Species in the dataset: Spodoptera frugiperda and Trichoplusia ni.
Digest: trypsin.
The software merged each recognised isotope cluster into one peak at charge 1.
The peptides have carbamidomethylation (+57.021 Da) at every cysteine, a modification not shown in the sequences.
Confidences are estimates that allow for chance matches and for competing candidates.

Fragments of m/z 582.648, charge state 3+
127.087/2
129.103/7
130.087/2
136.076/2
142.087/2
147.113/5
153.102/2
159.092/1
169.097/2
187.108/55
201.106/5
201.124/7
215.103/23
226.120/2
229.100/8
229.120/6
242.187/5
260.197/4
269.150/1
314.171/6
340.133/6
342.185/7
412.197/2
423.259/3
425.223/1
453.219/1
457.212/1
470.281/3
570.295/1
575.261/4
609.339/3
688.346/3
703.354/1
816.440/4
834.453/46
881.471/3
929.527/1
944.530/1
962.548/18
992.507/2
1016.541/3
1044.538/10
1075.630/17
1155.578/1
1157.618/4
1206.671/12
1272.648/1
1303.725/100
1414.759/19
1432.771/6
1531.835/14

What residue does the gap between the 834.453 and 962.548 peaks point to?
The spacing comes out at 128.095. That corresponds to lysine (K), residue mass 128.095.

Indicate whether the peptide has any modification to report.
No, nothing to report.

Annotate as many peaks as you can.
147.113 → y1 +K
260.197 → y2 +I
423.259 → y3 +Y
609.339 → y4 +W
834.453 → y6 +PQ
962.548 → y7 +K
1075.630 → y8 +L
1206.671 → y9 +M
1303.725 → y10 +P
1432.771 → y11 +E
1531.835 → y12 +V
215.103 → b2 +DV
314.171 → b3 +V
129.103 → y1-H2O
130.087 → y1-NH3
242.187 → y2-H2O
1414.759 → y11-H2O
992.507 → b9-NH3
187.108 → a2
201.106 → int PM-CO
201.124 → int VE-CO
226.120 → int PQ
229.100 → int PM
229.120 → int VE
342.185 → int PML
412.197 → int PQW
457.212 → int VEPM
470.281 → int PMLK
575.261 → int PQWY
688.346 → int PQWYI
136.076 → imm. Y
159.092 → imm. W

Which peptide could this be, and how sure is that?
DVVEPMLKPQWYIK 99%

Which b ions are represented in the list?
b2 and b3.

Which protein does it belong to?
Valine--tRNA ligase (LOC118269317, A0A9R0DXX1, Spodoptera frugiperda), residues 478 to 491; the same sequence is also encoded elsewhere (other genes: 2).

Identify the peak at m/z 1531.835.
mz=1531.835; ion=y12; description=the last 12 residues (VEPMLKPQWYIK), charge 1+

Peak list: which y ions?
y1, y2, y3, y4, y6, y7, y8, y9, y10, y11 and y12.